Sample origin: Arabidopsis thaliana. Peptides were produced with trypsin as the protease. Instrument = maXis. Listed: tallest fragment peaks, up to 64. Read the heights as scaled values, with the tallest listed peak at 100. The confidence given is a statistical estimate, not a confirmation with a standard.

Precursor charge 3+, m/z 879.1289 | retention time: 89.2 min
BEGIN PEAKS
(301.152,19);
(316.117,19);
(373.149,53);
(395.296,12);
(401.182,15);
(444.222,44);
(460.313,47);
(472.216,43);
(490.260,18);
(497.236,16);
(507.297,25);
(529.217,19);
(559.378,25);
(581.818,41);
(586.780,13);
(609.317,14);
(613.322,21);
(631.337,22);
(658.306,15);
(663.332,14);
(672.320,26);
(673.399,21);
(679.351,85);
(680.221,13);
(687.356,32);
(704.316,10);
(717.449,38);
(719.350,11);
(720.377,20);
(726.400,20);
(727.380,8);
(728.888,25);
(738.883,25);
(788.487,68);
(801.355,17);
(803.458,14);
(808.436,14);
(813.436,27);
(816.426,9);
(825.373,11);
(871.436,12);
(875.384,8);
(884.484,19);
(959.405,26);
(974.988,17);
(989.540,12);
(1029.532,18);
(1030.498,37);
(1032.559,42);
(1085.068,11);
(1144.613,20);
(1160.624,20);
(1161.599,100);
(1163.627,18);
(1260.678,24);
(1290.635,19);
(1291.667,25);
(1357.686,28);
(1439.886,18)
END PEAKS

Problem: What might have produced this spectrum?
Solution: LPTVDSISAYLQSVEDEASAVLISK [very high]

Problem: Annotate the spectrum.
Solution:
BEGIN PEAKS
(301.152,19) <none>;
(316.117,19) <int. DEA>;
(373.149,53) <none>;
(395.296,12) <none>;
(401.182,15) <none>;
(444.222,44) <none>;
(460.313,47) <y4>;
(472.216,43) <none>;
(490.260,18) <none>;
(497.236,16) <none>;
(507.297,25) <none>;
(529.217,19) <none>;
(559.378,25) <y5>;
(581.818,41) <none>;
(586.780,13) <none>;
(609.317,14) <none>;
(613.322,21) <b6>;
(631.337,22) <none>;
(658.306,15) <none>;
(663.332,14) <none>;
(672.320,26) <none>;
(673.399,21) <none>;
(679.351,85) <none>;
(680.221,13) <none>;
(687.356,32) <none>;
(704.316,10) <none>;
(717.449,38) <y7>;
(719.350,11) <none>;
(720.377,20) <none>;
(726.400,20) <b7>;
(727.380,8) <none>;
(728.888,25) <none>;
(738.883,25) <none>;
(788.487,68) <y8>;
(801.355,17) <none>;
(803.458,14) <none>;
(808.436,14) <none>;
(813.436,27) <b8>;
(816.426,9) <none>;
(825.373,11) <none>;
(871.436,12) <none>;
(875.384,8) <none>;
(884.484,19) <b9>;
(959.405,26) <none>;
(974.988,17) <none>;
(989.540,12) <none>;
(1029.532,18) <b10-H2O>;
(1030.498,37) <none>;
(1032.559,42) <y10>;
(1085.068,11) <none>;
(1144.613,20) <none>;
(1160.624,20) <b11>;
(1161.599,100) <y11>;
(1163.627,18) <none>;
(1260.678,24) <y12>;
(1290.635,19) <none>;
(1291.667,25) <none>;
(1357.686,28) <b13-H2O>;
(1439.886,18) <none>
END PEAKS

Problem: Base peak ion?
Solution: The peak at m/z 1161.599 is the ion y11, which here means the last 11 residues (EDEASAVLISK), charge 1+.

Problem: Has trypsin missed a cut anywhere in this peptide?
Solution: No missed cleavages.

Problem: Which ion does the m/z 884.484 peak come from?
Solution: m/z 884.484 is labelled b9, which refers to the first 9 residues (LPTVDSISA), charge 1+.

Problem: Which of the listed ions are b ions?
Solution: b6, b7, b8, b9 and b11.